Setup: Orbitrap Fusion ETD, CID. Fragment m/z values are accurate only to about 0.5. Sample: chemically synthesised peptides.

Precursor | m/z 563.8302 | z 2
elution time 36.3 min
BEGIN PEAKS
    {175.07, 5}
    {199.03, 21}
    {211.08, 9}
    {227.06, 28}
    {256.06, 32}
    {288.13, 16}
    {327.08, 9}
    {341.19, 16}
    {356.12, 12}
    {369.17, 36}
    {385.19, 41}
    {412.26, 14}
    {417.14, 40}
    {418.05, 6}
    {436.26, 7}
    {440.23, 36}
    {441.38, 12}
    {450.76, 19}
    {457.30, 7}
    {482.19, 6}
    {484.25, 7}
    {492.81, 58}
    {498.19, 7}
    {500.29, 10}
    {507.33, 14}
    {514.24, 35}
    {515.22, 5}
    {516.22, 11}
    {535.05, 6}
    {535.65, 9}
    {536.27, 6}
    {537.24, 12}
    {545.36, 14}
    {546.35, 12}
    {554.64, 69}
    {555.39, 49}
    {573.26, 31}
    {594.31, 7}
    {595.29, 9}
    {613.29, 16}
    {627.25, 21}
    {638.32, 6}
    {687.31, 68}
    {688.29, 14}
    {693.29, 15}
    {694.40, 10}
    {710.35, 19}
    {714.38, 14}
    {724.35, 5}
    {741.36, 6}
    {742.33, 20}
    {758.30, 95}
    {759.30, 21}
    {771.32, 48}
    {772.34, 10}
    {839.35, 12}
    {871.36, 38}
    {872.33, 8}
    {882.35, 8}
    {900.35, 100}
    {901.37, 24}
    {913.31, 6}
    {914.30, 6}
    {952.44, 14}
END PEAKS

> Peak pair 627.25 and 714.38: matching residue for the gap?
Gap 87.13: serine (S), residue mass 87.03.

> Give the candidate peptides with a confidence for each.
ILEGSLEPLR (confidence 90%)

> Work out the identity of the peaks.
900.35: y8, 554.64: prec-H2O++, 771.32: y7, 385.19: y3, 514.24: y4, 227.06: b2, 901.37: y8 isotope, 627.25: y5, 199.03: a2, 742.33: b7, 450.76: y8++, 288.13: y2, 613.29: b6, 507.33: y9++, 952.44: b9, 714.38: y6, 839.35: b8, 356.12: b3, 500.29: b5, 772.34: y7 isotope, 595.29: b6-H2O, 882.35: y8-H2O, 498.19: y9-H2O++, 482.19: b5-H2O, 515.22: y4 isotope, 724.35: b7-H2O, 175.07: y1

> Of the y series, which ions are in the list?
y1, y2, y3, y4, y5, y6, y7, y8 and y9.

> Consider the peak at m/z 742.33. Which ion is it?
Identity of m/z 742.33: b7 - the first 7 residues (ILEGSLE), charge 1+.

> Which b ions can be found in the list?
b2, b3, b5, b6, b7, b8 and b9.